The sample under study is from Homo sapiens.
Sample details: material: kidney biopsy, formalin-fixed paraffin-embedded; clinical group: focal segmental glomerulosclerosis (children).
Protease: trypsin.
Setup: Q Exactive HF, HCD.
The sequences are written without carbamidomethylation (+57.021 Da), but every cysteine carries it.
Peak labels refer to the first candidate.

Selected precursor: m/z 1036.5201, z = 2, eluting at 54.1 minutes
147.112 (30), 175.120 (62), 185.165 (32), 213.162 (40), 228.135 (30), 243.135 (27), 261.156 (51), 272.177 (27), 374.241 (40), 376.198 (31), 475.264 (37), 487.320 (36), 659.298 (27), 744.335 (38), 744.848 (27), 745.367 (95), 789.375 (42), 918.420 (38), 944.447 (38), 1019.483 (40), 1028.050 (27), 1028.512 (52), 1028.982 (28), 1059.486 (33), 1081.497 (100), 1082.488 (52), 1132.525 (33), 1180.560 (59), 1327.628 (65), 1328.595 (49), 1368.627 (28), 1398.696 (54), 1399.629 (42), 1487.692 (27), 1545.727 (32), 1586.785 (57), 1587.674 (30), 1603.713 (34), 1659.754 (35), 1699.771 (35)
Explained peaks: y1 +R (175.120); y4 +GSG (376.198); y5 +V (475.264); y8 +AQD (789.375); y9 +E (918.420); y10 +Y (1081.497); y11 +V (1180.560); y12 +F (1327.628); y14 +FA (1545.727); y16 +GG (1659.754); b2 +VL (213.162); a2 (185.165)
Suggested sequence: VLAEGGFAFVYEAQDVGSGR (0.99)
Modifications: none | Molecular formula: C93H138N24O30 | Monoisotopic mass: 2071.0011 Da | Bonds covered: 11 of 19 | From protein: Cyclin-G-associated kinase (GAK, O14976) | Precursor neutral mass: 2071.026 Da